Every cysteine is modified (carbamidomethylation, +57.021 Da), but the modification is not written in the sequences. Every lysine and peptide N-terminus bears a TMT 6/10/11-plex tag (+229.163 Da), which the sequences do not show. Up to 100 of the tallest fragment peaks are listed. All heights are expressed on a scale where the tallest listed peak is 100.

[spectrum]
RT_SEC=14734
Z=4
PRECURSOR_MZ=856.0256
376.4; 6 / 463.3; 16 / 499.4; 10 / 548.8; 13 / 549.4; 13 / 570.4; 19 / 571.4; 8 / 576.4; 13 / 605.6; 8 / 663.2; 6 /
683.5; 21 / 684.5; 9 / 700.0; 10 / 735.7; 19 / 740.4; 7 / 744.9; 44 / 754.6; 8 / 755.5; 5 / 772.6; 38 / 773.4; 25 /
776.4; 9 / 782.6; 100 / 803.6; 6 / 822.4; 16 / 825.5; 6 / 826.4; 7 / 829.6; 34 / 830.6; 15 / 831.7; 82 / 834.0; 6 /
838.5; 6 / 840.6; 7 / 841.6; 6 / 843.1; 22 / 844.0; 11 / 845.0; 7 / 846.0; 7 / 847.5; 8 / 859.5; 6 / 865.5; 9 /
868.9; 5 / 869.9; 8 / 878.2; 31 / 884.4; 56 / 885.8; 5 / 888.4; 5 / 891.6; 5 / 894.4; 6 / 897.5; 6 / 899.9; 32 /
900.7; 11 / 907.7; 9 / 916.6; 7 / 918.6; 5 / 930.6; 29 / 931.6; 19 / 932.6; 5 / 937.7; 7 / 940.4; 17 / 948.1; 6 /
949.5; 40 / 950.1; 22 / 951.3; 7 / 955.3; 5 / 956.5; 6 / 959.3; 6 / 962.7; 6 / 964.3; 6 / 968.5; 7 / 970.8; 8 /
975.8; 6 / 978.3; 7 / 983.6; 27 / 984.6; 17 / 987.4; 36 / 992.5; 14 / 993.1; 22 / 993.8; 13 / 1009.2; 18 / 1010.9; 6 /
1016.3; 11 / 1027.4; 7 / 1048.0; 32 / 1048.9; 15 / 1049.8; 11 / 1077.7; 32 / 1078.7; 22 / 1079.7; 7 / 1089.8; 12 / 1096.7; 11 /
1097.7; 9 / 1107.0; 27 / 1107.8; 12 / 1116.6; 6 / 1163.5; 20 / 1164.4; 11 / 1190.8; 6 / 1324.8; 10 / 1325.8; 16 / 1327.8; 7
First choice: IGVAIGDQILDLSVIKHLFTGPVLSK
Match confidence: firm, 99%
PTMs: only the fixed ones
Monoisotopic mass: 3420.0728 Da
Mass error: +0.1 ppm
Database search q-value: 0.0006
Annotation: y1 +K (376.4); y2 +S (463.3); y3 +L (576.4); y5 +PV (772.6); y6 +G (829.6); y7 +T (930.6); y8 +F (1077.7); y9 +L (1190.8); y10 +H (1327.8); y11++ +K (843.1); y12++ +I (899.9); y14++ +SV (993.1); y15+++ +L (700.0); y16++ +D (1107.0); y17++ +L (1163.5); b3 +IGV (499.4); b4 +A (570.4); b5 +I (683.5); b6 +G (740.4); b8 +DQ (983.6); b9 +I (1096.7); b11 +LD (1324.8); b16++ (1048.0); b17+++ +H (744.9); b18+++ +L (782.6); b25+++ (1016.3); y13++ or b23+++ (949.5); b4 isotope (571.4); b5 isotope (684.5); y6 isotope (830.6); y7 isotope (931.6); b8 isotope (984.6); b9 isotope (1097.7)

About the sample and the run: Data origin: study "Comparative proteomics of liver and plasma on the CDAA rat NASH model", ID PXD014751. Sample from Rattus norvegicus. Experimental condition: strain: Han Wistar (RjHan:WI); time: 12 weeks on diet; diet: CDAA and CSAA animals mixed in one TMT plex. Cleaved with trypsin. Run on Orbitrap Fusion Lumos, fragmented with CID. MS2 resolution: low (0.5 m/z tolerance).